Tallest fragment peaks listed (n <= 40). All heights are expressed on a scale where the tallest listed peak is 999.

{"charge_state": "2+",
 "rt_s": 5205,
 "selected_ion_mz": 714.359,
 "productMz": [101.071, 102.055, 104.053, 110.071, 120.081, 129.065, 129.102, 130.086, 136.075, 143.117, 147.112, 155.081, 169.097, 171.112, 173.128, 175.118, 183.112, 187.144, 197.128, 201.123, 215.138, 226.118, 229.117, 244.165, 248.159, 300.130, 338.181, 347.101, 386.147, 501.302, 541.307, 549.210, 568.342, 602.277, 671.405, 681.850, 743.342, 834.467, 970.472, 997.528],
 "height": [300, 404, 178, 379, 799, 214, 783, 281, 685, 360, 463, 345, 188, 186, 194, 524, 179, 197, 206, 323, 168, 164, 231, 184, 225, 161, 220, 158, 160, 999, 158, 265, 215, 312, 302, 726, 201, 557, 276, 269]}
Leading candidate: AGGNMYYGLPGVTK [good, 90%]
Chemical formula: C64H98N16O19S
Bond coverage: 8 of 13
Source protein: Disco-interacting protein 2 homolog B-A-like (dip2bb, A0A671XUD7)
Peak identities: 101.071: a2 | 104.053: M immonium | 129.065: b2 | 129.102: y1-H2O | 130.086: y1-NH3 | 136.075: Y immonium | 147.112: y1 | 248.159: y2 | 300.130: b4 | 501.302: y5 | 671.405: y7 | 834.467: y8 | 997.528: y9

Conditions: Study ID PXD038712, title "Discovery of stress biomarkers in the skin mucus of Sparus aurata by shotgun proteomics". The sample comes from Sparus aurata. Conditions of this sample: material: skin mucus; treatment: repeated net-handling. For digestion, trypsin was used. Acquisition was done on Q Exactive.